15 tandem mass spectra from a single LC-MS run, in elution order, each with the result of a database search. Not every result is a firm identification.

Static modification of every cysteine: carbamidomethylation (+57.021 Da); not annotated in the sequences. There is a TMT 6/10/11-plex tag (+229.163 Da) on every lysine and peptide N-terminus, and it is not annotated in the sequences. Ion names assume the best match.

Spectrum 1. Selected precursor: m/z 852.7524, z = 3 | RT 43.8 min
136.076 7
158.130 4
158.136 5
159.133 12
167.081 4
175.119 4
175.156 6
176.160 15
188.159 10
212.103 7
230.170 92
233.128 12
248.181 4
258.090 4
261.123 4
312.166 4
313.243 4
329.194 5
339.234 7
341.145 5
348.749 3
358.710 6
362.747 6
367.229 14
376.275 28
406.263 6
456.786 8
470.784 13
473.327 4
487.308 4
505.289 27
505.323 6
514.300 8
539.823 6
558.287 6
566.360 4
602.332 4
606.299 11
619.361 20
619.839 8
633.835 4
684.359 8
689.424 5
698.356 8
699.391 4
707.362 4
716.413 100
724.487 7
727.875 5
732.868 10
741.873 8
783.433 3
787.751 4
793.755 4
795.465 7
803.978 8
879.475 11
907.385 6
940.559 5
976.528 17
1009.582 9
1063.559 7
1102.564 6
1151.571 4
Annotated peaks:
376.275	y1 +K
619.361	y3 +NE
716.413	y4 +P
358.710	y4²⁺
879.475	y5 +Y
976.528	y6 +P
1063.559	y7 +S
367.229	b1 +H
724.487	b2 +K
362.747	b2²⁺
406.263	b3²⁺ +S
940.559	b4 +E
470.784	b4²⁺
487.308	y2-H2O
602.332	y3-NH3
699.391	y4-NH3
1009.582	b5-H3PO4
505.289	b5-H3PO4²⁺
633.835	b7-H3PO4²⁺
698.356	b8-H3PO4²⁺
741.873	b9-H3PO4²⁺
339.234	a1
212.103	int. PN
233.128	int. PY-CO
258.090	int. PC
261.123	int. PY
341.145	int. PNE
136.076	imm(Y)
230.170	tag ion
Best hit: HKSES[Phospho]PCESPYPNEK
Confidence: near certain, 98%
Calculated monoisotopic mass: 2555.2336 Da
Bond coverage: 10 of 14
From protein: THO complex subunit 2 (THOC2, Q8NI27)
Residues whose order the peaks leave open: S5-E8, N13-E14

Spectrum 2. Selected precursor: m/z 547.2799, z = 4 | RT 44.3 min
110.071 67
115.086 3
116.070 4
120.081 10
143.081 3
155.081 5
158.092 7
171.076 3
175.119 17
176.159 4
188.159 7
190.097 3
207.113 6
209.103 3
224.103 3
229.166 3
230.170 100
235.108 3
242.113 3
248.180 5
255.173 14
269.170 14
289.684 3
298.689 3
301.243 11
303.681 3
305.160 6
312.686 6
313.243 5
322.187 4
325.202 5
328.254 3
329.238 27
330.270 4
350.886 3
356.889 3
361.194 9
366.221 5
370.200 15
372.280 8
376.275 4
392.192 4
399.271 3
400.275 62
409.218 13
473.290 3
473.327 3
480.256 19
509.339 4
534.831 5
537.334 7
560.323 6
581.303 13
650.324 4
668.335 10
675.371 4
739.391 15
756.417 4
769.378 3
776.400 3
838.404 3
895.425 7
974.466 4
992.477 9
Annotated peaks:
175.119	y1 +R
322.187	y2 +F
409.218	y3 +S
480.256	y4 +A
581.303	y5 +T
668.335	y6 +S
769.378	y7 +T
329.238	b1 +V
400.275	b2 +A
537.334	b3 +H
269.170	b3²⁺
312.686	b4²⁺ +S
739.391	b5 +D
370.200	b5²⁺
366.221	b6³⁺ +K
158.092	y1-NH3
305.160	y2-NH3
392.192	y3-NH3
650.324	y6-H2O
838.404	y8-H3PO4
895.425	y9-H3PO4
992.477	y10-H3PO4
675.371	y11-H3PO4²⁺
776.400	y13-H3PO4²⁺
303.681	b4-H2O²⁺
361.194	b5-H2O²⁺
301.243	a1
372.280	a2
509.339	a3
155.081	int. PG
207.113	int. SF-CO
209.103	int. AH
235.108	int. SF
473.290	int. DK
560.323	int. SDK
110.071	imm(H)
120.081	imm(F)
230.170	tag ion
Best hit: VAHSDKPGS[Phospho]TSTASFR
Confidence: very likely, 85%
Runners-up: VAHSDKPGST[Phospho]STASFR (long shot, 10%)
Calculated monoisotopic mass: 2185.0934 Da
Bond coverage: 13 of 15
From protein: Vesicle-associated membrane protein-associated protein A (VAPA, Q9P0L0)
Residues whose order the peaks leave open: P7-S9

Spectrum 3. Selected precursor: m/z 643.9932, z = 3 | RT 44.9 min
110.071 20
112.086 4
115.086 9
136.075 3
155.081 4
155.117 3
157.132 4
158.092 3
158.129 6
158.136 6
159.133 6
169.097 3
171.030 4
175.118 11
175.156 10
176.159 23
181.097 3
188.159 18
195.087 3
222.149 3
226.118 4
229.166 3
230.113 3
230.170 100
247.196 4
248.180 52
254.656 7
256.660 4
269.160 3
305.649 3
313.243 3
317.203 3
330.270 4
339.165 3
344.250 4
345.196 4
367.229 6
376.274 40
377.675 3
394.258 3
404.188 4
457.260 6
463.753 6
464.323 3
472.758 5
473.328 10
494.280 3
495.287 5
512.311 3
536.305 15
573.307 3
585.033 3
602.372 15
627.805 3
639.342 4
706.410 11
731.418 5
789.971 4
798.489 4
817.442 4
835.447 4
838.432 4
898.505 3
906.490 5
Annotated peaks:
376.274	y1 +K
536.305	y2 +C
706.410	y4 +GL
835.447	y5 +E
906.490	y6 +A
222.149	b2²⁺ +GR
305.649	b3²⁺ +S[Phospho]
377.675	b5²⁺ +GS
345.196	y4-NH3²⁺
817.442	y5-H2O
512.311	b3-H3PO4
256.660	b3-H3PO4²⁺
404.188	b6-H2O²⁺
463.753	b8-H3PO4²⁺
230.113	int. SAA
112.086	imm(R-NH3)
230.170	tag ion
Best hit: GRS[Phospho]GSAAQAEGLCK
Confidence: very likely, 85%
Runners-up: GRSGS[Phospho]AAQAEGLCK (long shot, 10%)
Calculated monoisotopic mass: 1928.9545 Da
Bond coverage: 8 of 13
From protein: Dol-P-Man:Man(5)GlcNAc(2)-PP-Dol alpha-1,3-mannosyltransferase (ALG3, Q92685)
Residues whose order the peaks leave open: G1-R2, G4-S5, A6-Q8, G11-L12

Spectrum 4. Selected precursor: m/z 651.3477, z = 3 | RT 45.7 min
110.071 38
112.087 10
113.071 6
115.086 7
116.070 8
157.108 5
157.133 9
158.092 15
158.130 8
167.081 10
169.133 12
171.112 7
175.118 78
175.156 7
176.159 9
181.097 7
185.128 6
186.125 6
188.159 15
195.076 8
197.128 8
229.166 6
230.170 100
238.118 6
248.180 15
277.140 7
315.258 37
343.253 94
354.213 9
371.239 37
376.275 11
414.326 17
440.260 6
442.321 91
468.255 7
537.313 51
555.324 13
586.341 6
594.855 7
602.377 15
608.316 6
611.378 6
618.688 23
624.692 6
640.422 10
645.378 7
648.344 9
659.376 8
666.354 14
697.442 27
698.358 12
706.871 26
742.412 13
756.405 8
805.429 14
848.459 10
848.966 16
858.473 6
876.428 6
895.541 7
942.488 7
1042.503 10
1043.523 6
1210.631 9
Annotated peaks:
175.118	y1 +R
371.239	y3 +PV
186.125	y3²⁺
343.253	b1 +L
442.321	b2 +V
640.422	b4 +PT
697.442	b5 +G
895.541	b7 +PT
594.855	b9²⁺ +HR
659.376	b10²⁺ +E
157.108	y1-H2O
158.092	y1-NH3
354.213	y3-NH3
440.260	y4-H3PO4
537.313	y5-H3PO4
666.354	y6-H3PO4
706.871	y13-H3PO4²⁺
756.405	y14-H3PO4²⁺
586.341	b9-NH3²⁺
742.412	b12-H3PO4²⁺
315.258	a1
414.326	a2
618.688	prec-H3PO4³⁺
169.133	int. VP-CO
197.128	int. VP
110.071	imm(H)
112.087	imm(R-NH3)
230.170	tag ion
Best hit: LVPTGPTHREPS[Phospho]PVR
Confidence: near certain, 99%
Calculated monoisotopic mass: 1951.0244 Da
Bond coverage: 9 of 14
From protein: Palmitoyltransferase ZDHHC5 (ZDHHC5, Q9C0B5)
Residues whose order the peaks leave open: P3-T4, P6-T7, H8-R9, P11-S12, P13-V14

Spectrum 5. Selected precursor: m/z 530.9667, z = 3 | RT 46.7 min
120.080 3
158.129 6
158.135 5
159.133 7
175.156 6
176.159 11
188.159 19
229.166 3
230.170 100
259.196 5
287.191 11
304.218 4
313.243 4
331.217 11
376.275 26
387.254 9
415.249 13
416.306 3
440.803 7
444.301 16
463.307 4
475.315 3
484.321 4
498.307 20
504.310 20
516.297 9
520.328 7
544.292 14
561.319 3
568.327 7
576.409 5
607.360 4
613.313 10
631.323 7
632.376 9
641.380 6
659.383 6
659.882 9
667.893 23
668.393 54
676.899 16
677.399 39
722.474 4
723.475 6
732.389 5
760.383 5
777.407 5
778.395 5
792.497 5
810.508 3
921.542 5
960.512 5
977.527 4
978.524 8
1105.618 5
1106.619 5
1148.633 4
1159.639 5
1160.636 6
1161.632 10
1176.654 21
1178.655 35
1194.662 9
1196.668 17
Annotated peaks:
376.275	y1 +K
440.803	y3²⁺ +FK
287.191	b1 +G
415.249	b2 +Q
544.292	b3 +E
475.315	y4-H3PO4²⁺
613.313	b4-H3PO4
760.383	b5-H3PO4
259.196	a1
387.254	a2
516.297	a3
498.307	prec-H3PO4³⁺
120.080	imm(F)
230.170	tag ion
Best hit: GQES[Phospho]FKK
Confidence: near certain, 99%
Calculated monoisotopic mass: 1589.8787 Da
Bond coverage: 5 of 6
From protein: Nucleophosmin (NPM1, P06748)
Residues whose order the peaks leave open: F5-K6

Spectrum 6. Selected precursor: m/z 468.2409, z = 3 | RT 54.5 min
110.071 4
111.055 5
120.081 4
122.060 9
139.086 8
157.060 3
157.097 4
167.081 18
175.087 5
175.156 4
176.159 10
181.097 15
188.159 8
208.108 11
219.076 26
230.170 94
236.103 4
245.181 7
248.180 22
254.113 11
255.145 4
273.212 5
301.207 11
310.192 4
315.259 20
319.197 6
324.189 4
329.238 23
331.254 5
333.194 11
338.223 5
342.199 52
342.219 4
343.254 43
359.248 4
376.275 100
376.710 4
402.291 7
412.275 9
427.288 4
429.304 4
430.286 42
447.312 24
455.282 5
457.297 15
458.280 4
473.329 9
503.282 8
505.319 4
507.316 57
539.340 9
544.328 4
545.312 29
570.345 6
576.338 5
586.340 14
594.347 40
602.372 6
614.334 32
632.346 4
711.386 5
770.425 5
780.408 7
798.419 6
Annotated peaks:
376.275	y1 +K
507.316	y2 +M
594.347	y3 +S
343.254	b1 +L
430.286	b2 +S
545.312	b3 +D
359.248	y1-NH3
576.338	y3-H2O
412.275	b2-H2O
614.334	b4-H3PO4
711.386	b5-H3PO4
798.419	b6-H3PO4
315.259	a1
402.291	a2
230.170	tag ion
Best hit: LSDS[Phospho]PSMK
Confidence: very likely, 90%
Runners-up: LSDSPS[Phospho]MK (long shot, 5%)
Calculated monoisotopic mass: 1401.6981 Da
Bond coverage: 6 of 7
From protein: Polymerase delta-interacting protein 3 (POLDIP3, Q9BY77)
Residues whose order the peaks leave open: S4-P5

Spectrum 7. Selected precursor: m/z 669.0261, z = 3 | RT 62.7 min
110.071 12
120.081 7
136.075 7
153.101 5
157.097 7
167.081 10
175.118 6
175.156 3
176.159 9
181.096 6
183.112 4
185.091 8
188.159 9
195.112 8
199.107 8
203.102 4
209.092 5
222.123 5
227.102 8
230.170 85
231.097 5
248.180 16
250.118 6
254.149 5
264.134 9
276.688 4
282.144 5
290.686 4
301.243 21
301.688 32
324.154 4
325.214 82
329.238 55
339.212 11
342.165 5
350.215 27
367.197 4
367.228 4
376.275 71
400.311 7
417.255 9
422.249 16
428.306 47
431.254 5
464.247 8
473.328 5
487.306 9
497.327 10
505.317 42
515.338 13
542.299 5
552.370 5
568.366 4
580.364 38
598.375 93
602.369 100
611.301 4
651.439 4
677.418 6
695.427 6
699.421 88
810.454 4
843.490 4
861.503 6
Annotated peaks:
376.275	y1 +K
505.317	y2 +E
602.369	y3 +P
301.688	y3²⁺
699.421	y4 +P
350.215	y4²⁺
329.238	b1 +V
428.306	b2 +V
515.338	b3 +S
487.306	y2-H2O
810.454	y5-H2O
497.327	b3-H2O
598.375	b4-H3PO4
695.427	b5-H3PO4
301.243	a1
400.311	a2
157.097	int. PS-CO
167.081	int. PS-H2O
185.091	int. PS
195.112	int. PP
199.107	int. EP-CO
203.102	int. TE-CO
209.092	int. EP-H2O
227.102	int. EP
231.097	int. TE
264.134	int. PPS-H2O
282.144	int. PPS
324.154	int. EPP
611.301	int. PPSVTE
230.170	tag ion
Best hit: VVST[Phospho]PPSVTEPPEK
Confidence: very likely, 90%
Runners-up: VVSTPPS[Phospho]VTEPPEK (long shot, 5%)
Calculated monoisotopic mass: 2004.0586 Da
Bond coverage: 7 of 13
From protein: A-kinase anchor protein 1, mitochondrial (AKAP1, Q92667)
Residues whose order the peaks leave open: T4-E10

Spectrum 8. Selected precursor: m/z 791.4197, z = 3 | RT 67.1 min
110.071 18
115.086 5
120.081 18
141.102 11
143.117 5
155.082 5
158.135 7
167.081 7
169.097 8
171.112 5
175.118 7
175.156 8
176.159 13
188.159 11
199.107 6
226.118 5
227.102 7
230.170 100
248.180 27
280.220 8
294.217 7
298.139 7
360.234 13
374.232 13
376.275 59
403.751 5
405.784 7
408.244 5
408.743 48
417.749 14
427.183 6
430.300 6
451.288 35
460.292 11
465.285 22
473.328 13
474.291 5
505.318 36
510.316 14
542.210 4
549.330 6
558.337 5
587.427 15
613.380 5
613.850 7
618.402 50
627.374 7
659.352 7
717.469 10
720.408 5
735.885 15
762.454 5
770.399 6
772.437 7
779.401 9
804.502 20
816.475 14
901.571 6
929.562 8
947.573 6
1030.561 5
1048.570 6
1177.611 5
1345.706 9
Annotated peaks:
376.275	y1 +K
505.318	y2 +E
618.402	y3 +L
717.469	y4 +V
804.502	y5 +S
1048.570	y7 +ED
1177.611	y8 +E
1345.706	y10 +PA
587.427	b1 +K
294.217	b1²⁺
374.232	b2²⁺ +C
1030.561	y7-H2O
816.475	b3-H3PO4
408.743	b3-H3PO4²⁺
929.562	b4-H3PO4
465.285	b4-H3PO4²⁺
549.330	b6-H3PO4²⁺
613.850	b7-H3PO4²⁺
735.885	b9-H3PO4²⁺
779.401	b10-H3PO4²⁺
141.102	int. PA-CO
169.097	int. PA
298.139	int. PAE
427.183	int. PAEE
542.210	int. PAEED
230.170	tag ion
Best hit: KCS[Phospho]LPAEEDSVLEK
Confidence: near certain, 99%
Calculated monoisotopic mass: 2371.2315 Da
Bond coverage: 10 of 13
From protein: Microtubule-associated protein 4 (MAP4, P27816)
Residues whose order the peaks leave open: S3-L4, P5-A6, E8-D9

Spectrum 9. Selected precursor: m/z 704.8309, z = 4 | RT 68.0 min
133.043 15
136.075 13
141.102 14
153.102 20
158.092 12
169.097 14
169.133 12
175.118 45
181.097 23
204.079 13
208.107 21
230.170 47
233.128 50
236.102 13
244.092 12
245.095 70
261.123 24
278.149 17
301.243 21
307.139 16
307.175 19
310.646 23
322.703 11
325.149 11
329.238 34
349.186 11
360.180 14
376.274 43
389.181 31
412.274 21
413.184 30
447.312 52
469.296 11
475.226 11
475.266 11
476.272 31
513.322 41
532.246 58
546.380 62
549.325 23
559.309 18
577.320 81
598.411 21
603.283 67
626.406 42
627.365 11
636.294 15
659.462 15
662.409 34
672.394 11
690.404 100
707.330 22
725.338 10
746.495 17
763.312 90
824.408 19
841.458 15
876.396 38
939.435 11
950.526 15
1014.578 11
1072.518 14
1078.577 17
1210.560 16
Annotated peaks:
175.118	y1 +R
475.226	y4 +GQD
532.246	y5 +G
603.283	y6 +A
763.312	y7 +C
876.396	y8 +I
1072.518	y10 +PV
329.238	b1 +V
476.272	b2 +M[Oxidation]
577.320	b3 +T
690.404	b4 +I
950.526	b6 +PY
1078.577	b7 +Q
158.092	y1-NH3
412.274	b2-CH4SO
513.322	b3-CH4SO
559.309	b3-H2O
626.406	b4-CH4SO
672.394	b4-H2O
1014.578	b7-CH4SO
301.243	a1
549.325	a3
662.409	a4
939.435	prec³⁺
141.102	int. PA-CO
169.097	int. PA
233.128	int. PY-CO
244.092	int. QD
245.095	int. PM[Oxidation]
261.123	int. PY
389.181	int. PYQ
413.184	int. PM[Oxidation]PA
133.043	imm(C(cam))
136.075	imm(Y)
230.170	tag ion
Best hit: VM[Oxidation]TIPYQPM[Oxidation]PASS[Phospho]PVICAGGQDR
Confidence: likely, 75%
Runners-up: VM[Oxidation]TIPYQPM[Oxidation]PAS[Phospho]SPVICAGGQDR (long shot, 20%)
From protein: Poly(rC)-binding protein 1 (PCBP1, Q15365)

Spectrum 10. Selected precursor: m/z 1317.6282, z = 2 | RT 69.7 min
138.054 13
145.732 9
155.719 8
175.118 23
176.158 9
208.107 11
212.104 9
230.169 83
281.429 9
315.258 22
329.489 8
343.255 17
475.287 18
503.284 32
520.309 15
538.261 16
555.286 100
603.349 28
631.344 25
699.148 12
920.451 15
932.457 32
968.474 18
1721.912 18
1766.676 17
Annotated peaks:
175.118	y1 +R
555.286	y5
968.474	y10
343.255	b1 +L
503.284	b2 +C
631.344	b3 +Q
538.261	y5-NH3
315.258	a1
475.287	a2
603.349	a3
230.169	tag ion
Best hit: LCQPQS[Phospho]TGSLLGDPAASSPPGER
Confidence: long shot, 35%
Runners-up: LCQPQSTGS[Phospho]LLGDPAASSPPGER (long shot, 30%); LCQPQST[Phospho]GSLLGDPAASSPPGER (long shot, 25%)
From protein: RNA polymerase II elongation factor ELL (ELL, P55199)

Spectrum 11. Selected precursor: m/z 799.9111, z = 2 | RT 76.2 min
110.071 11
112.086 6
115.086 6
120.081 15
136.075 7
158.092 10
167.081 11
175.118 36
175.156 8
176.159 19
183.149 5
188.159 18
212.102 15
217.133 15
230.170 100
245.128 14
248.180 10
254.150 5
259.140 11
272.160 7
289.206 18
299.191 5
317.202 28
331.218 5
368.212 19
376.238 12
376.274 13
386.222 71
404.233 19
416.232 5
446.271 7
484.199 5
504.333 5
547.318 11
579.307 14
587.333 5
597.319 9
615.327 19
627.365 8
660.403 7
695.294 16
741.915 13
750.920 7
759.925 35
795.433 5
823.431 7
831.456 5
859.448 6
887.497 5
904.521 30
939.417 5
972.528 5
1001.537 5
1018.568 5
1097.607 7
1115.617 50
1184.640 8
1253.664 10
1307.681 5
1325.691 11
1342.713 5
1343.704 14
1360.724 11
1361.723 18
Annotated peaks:
175.118	y1 +R
446.271	y4 +GLT
547.318	y5 +T
660.403	y6 +I
904.521	y8 +PF
1018.568	y9 +N
1115.617	y10 +P
317.202	b1 +S
484.199	b2 +S[Phospho]
695.294	b4 +PN
939.417	b6 +PF
158.092	y1-NH3
259.140	y2-NH3
887.497	y8-NH3
1001.537	y9-NH3
1097.607	y10-H2O
1184.640	y11-H3PO4
386.222	b2-H3PO4
597.319	b4-H3PO4
289.206	a1
750.920	prec-H3PO4²⁺
212.102	int. PN
217.133	int. PF-CO
245.128	int. PF
254.150	int. ITG-H2O
272.160	int. ITG
112.086	imm(R-NH3)
120.081	imm(F)
230.170	tag ion
Best hit: SS[Phospho]PNPFITGLTR
Confidence: near certain, 99%
Calculated monoisotopic mass: 1597.8068 Da
Bond coverage: 8 of 11
From protein: Synaptojanin-1 (SYNJ1, O43426)
Residues whose order the peaks leave open: P5-F6, G9-T11

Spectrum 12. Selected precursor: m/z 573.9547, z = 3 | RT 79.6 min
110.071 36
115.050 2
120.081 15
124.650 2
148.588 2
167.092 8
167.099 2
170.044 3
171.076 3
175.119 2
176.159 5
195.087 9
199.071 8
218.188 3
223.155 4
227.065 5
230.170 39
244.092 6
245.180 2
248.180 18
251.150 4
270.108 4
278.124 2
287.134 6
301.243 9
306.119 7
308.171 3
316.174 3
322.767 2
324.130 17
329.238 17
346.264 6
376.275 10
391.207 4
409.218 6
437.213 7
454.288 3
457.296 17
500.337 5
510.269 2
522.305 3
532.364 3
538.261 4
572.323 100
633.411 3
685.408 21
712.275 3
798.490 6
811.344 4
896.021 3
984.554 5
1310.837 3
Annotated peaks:
329.238	b1 +V
457.296	b2 +Q
572.323	b3 +D
685.408	b4 +L
798.490	b5 +I
984.554	b7 +EG
287.134	y3-H3PO4
301.243	a1
167.092	int. GH-CO
195.087	int. GH
223.155	int. HL-CO
244.092	int. QD
251.150	int. HL
306.119	int. EGH-H2O
308.171	int. GHL
324.130	int. EGH
409.218	int. GHLT
437.213	int. IEGH
110.071	imm(H)
230.170	tag ion
Best hit: VQDLIEGHLTAS[Phospho]Q
Confidence: very likely, 85%
Runners-up: VQDLIEGHLT[Phospho]ASQ (long shot, 10%)
Calculated monoisotopic mass: 1718.8443 Da
Bond coverage: 6 of 12
From protein: Gem-associated protein 6 (GEMIN6, Q8WXD5)
Residues whose order the peaks leave open: E6-G7, H8-Q13

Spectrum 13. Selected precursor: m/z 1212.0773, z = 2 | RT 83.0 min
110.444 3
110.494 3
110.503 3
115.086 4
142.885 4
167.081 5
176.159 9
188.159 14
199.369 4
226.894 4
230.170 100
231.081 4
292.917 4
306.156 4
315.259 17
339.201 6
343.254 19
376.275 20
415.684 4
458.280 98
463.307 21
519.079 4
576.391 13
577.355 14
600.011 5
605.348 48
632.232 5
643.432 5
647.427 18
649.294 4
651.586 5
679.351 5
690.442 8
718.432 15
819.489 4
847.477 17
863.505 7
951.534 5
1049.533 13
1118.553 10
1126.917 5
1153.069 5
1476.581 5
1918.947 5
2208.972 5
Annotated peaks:
376.275	y1 +K
463.307	y2 +S
576.391	y3 +L
647.427	y4 +A
863.505	y6 +SE
343.254	b1 +L
458.280	b2 +D
605.348	b3 +F
718.432	b4 +I
847.477	b5 +E
1049.533	b7 +SD
1118.553	b8-H3PO4
315.259	a1
577.355	a3
690.442	a4
632.232	int. PCSSEA
230.170	tag ion
Best hit: LDFIESDS[Phospho]PCSSEALSK
Confidence: very likely, 85%
Runners-up: LDFIESDSPCS[Phospho]SEALSK (long shot, 10%)
Calculated monoisotopic mass: 2422.1381 Da
Bond coverage: 11 of 16
From protein: Eukaryotic translation initiation factor 4 gamma 3 (EIF4G3, O43432)
Residues whose order the peaks leave open: S6-D7, S8-S11, S12-E13

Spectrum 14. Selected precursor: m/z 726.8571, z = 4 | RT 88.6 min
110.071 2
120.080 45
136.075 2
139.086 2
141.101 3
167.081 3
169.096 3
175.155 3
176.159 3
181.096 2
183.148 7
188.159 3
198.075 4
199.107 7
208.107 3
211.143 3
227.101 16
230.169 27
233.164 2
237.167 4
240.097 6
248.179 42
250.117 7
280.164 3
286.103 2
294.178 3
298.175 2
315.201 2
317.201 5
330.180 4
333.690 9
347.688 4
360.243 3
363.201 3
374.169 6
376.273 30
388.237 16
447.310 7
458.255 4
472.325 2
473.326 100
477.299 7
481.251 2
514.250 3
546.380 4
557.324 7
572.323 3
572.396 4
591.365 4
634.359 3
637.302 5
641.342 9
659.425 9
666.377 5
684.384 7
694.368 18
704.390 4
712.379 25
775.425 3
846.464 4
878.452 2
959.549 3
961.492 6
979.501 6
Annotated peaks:
376.273	y1 +K
473.326	y2 +P
237.167	y2²⁺
572.396	y3 +V
659.425	y4 +S
666.377	y10²⁺
317.201	b1 +S
388.237	b2 +A
572.323	b4 +PS
641.342	b5-H3PO4
712.379	b6-H3PO4
360.243	a2
141.101	int. AP-CO
169.096	int. AP
183.148	int. PL-CO
199.107	int. PE-CO
211.143	int. PL
227.101	int. PE
280.164	int. PLS-H2O
298.175	int. PLS
374.169	int. PEF
514.250	int. PLSTD
120.080	imm(F)
230.169	tag ion
Best hit: SAPSS[Phospho]APST[Phospho]PLSTDAPEFLSVPK
Confidence: long shot, 30%
Runners-up: SAPSSAPS[Phospho]T[Phospho]PLSTDAPEFLSVPK (long shot, 15%); SAPSSAPST[Phospho]PLS[Phospho]TDAPEFLSVPK (long shot, 10%); SAPSS[Phospho]APS[Phospho]TPLSTDAPEFLSVPK (long shot, 5%)

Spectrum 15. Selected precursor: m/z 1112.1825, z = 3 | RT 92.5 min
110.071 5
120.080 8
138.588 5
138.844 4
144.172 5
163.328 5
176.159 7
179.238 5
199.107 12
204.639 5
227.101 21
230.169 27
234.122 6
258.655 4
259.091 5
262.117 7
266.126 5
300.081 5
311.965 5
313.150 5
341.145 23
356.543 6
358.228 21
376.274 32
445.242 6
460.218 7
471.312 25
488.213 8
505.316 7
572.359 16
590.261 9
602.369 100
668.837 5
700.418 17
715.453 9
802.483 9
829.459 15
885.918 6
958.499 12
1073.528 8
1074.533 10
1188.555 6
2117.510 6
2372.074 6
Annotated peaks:
376.274	y1 +K
505.316	y2 +E
602.369	y3 +P
715.453	y4 +L
802.483	y5 +S
358.228	b1 +Q
471.312	b2 +I
572.359	b3 +T
700.418	b4 +Q
829.459	b5 +E
958.499	b6 +E
1073.528	b7 +D
1188.555	b8 +D
199.107	int. PE-CO
227.101	int. PE
234.122	int. NF-CO
259.091	int. EE
262.117	int. NF
341.145	int. PEN
445.242	int. FSLP
488.213	int. PENF
120.080	imm(F)
230.169	tag ion
1074.533	b7 13C
Best hit: QITQEEDDS[Phospho]DEEVAPENFFSLPEK
Confidence: very likely, 95%
Calculated monoisotopic mass: 3333.5219 Da
Bond coverage: 13 of 23
From protein: Proline-rich protein PRCC (PRCC, Q92733)
Residues whose order the peaks leave open: S9-F19

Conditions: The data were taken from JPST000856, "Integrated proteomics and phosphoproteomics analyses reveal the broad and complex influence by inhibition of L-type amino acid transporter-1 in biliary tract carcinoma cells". Species of origin: Homo sapiens. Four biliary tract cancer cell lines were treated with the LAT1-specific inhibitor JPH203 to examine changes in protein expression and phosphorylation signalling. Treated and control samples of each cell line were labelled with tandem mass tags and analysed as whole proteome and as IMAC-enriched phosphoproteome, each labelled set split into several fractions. Recorded for this sample: strain: KKU-100; material: biliary tract cancer cells; extract: IMAC phosphopeptide enrichment. Proteins were cut into peptides with trypsin. The spectra were recorded on Q Exactive.